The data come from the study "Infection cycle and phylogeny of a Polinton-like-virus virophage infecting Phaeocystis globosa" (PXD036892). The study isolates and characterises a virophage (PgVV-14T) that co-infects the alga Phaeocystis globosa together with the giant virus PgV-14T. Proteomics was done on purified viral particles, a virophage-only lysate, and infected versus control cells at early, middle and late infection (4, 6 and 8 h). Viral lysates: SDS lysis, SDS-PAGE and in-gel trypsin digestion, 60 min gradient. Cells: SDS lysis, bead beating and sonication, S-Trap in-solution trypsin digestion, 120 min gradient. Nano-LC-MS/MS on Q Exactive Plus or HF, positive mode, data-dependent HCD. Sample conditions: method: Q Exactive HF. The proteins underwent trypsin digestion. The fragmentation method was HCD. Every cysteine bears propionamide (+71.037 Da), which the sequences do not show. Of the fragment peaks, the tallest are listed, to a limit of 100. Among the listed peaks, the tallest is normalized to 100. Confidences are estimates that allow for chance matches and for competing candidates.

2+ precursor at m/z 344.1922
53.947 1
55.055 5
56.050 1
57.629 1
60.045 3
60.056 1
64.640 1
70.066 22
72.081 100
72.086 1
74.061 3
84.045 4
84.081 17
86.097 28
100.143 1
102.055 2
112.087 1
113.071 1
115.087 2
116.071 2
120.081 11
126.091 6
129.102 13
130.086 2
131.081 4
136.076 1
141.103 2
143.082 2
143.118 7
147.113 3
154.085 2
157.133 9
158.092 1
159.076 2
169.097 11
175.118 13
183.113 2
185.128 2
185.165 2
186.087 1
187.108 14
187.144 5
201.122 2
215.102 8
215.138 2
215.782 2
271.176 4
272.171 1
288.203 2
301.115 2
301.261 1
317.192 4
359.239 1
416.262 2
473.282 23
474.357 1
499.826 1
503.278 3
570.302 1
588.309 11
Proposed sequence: VDGGAIR
Match confidence: 0.99
Modified residues: none | Formula: C28H50N10O10 | Error: -1.9 ppm | Explained intensity: 58% | Cleavages seen: 6 of 6 | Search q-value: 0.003 | Protein match: Uncharacterized protein (PANT1444_LOCUS1946, A0A7S0HD69) | Observed mass: 686.370 Da | Order not shown by the fragments: none
Matched peaks: imm. V 72.081; imm. L/I 86.097; imm. R-NH3 112.087; int AI-CO 157.133; y1-NH3 158.092; y1 175.118; int AI 185.128; int GGA 186.087; a2 187.108; b2 215.102; y2-NH3 271.176; y2 288.203; int DGGA 301.115; y3 359.239; y4 416.262; y5 473.282; y6-H2O 570.302; y6 588.309